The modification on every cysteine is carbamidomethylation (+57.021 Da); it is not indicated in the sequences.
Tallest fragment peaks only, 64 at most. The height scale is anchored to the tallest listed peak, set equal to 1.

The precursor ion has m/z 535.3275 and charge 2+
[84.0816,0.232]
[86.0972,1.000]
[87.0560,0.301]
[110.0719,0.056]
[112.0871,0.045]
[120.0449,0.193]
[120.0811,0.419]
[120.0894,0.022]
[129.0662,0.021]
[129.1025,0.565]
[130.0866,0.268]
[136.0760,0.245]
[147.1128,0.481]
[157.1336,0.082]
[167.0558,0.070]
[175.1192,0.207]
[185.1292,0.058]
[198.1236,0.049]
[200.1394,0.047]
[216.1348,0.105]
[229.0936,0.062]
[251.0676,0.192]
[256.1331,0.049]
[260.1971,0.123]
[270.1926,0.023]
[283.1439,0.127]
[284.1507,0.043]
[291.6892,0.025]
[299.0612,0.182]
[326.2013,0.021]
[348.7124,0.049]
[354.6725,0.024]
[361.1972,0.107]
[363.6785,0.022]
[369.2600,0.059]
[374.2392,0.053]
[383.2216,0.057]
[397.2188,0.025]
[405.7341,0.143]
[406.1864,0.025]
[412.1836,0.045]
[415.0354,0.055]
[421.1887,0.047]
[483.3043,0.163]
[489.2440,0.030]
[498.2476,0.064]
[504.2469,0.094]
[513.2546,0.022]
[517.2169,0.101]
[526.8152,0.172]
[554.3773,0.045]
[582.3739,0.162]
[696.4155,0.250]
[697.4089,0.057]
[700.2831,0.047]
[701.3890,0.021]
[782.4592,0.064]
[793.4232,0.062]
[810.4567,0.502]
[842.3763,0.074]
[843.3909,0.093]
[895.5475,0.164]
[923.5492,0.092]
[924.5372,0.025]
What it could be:
  RIVNVNNIK, probability 99%
PTMs: none
Calculated monoisotopic mass: 1068.6404 Da
Precursor error: +0.1 ppm
Intensity explained: 62%
Backbone bonds with an ion: 7 of 8
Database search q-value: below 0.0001
Protein's organism: Myxococcus xanthus
Precursor neutral mass: 1068.640 Da
Order not shown by the fragments: R1-I2
Peak assignments: 84.0816 K-NH3 immonium; 86.0972 L/I immonium; 87.0560 N immonium; 112.0871 R-NH3 immonium; 129.1025 y1-H2O; 130.0866 y1-NH3; 147.1128 y1; 229.0936 NN internal; 260.1971 y2; 270.1926 b2; 291.6892 b5^2; 348.7124 b6^2; 369.2600 b3; 374.2392 y3; 397.2188 b7-NH3^2; 405.7341 b7^2; 483.3043 b4; 526.8152 prec-NH3^2; 554.3773 a5; 582.3739 b5; 696.4155 b6; 701.3890 y6; 782.4592 a7; 793.4232 b7-NH3; 810.4567 b7; 895.5475 a8; 923.5492 b8

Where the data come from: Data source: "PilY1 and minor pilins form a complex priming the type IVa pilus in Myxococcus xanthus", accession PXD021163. The sample was prepared from Myxococcus xanthus DK 1622. Experimental condition: strain: DK1622 derivative. Digestion protease: trypsin. Measured on Q Exactive.